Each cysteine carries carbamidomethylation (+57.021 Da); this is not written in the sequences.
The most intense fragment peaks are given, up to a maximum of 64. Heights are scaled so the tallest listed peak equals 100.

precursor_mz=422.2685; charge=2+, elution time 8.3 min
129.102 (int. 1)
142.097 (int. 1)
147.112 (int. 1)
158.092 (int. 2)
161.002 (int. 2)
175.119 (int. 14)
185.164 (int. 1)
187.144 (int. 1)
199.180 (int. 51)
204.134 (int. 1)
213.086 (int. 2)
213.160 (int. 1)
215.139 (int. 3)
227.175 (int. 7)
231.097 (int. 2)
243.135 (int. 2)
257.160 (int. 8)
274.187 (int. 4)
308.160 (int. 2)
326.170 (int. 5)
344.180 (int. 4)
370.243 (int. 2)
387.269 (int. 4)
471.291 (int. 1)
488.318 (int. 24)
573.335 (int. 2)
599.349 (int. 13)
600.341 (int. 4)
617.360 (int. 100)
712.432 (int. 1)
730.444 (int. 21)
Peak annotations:
* 175.119 = y1 +R
* 274.187 = y2 +V
* 387.269 = y3 +I
* 488.318 = y4 +T
* 617.360 = y5 +E
* 730.444 = y6 +I
* 227.175 = b2 +LI
* 158.092 = y1-17
* 257.160 = y2-17
* 370.243 = y3-17
* 471.291 = y4-17
* 599.349 = y5-18
* 712.432 = y6-18
* 199.180 = a2
* 185.164 = int. IV-28
* 187.144 = int. TI-28
* 213.086 = int. ET-18
* 213.160 = int. IV
* 215.139 = int. TI
* 231.097 = int. ET
* 243.135 = int. IE
* 326.170 = int. IET-18
* 344.180 = int. IET
Match: LIETIVR 60% / ILETIVR 35%

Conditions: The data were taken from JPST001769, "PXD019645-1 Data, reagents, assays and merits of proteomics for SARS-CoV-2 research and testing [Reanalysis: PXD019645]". The digesting enzyme was trypsin. Analysis was carried out on Orbitrap Fusion Lumos.